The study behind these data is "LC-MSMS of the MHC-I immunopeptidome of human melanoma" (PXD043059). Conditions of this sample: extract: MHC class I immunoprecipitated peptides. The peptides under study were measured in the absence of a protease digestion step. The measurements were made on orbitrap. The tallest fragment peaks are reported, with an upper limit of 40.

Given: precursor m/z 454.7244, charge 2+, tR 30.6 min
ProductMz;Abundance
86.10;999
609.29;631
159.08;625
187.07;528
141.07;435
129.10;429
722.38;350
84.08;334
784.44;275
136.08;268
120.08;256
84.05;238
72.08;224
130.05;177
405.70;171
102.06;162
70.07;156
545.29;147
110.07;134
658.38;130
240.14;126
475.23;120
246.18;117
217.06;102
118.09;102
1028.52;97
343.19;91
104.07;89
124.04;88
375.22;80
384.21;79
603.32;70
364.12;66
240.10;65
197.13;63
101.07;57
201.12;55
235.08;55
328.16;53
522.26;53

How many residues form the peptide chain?
The peptide is 8 residues long.

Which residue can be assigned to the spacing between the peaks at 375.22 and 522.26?
The gap is 147.04, which matches methionine (M) with oxidation, residue mass 147.04.

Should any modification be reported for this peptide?
Yes, it carries oxidation on M5.

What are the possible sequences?
GEISM(ox)EKV
How sure: almost certain, 99%
Alternatives: none

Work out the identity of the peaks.
- 72.08: imm. V
- 84.05: imm. E-H2O
- 84.08: imm. K-NH3
- 86.10: imm. L/I
- 102.06: imm. E
- 118.09: y1+
- 159.08: a2+
- 187.07: b2+
- 201.12: int IS
- 217.06: int SM(ox)-H2O
- 235.08: int SM(ox)
- 246.18: y2+
- 364.12: int SM(ox)E
- 375.22: y3+
- 522.26: y4+
- 545.29: y5-CH4SO+
- 609.29: y5+
- 658.38: y6-CH4SO+
- 722.38: y6+

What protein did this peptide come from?
Microfibrillar-associated protein 1 (MFAP1, P55081), residues 27 to 34.

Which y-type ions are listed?
y1, y2, y3, y4, y5 and y6.

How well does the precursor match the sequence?
Calculation gives m/z 454.7233, hence an error of +2.4 ppm.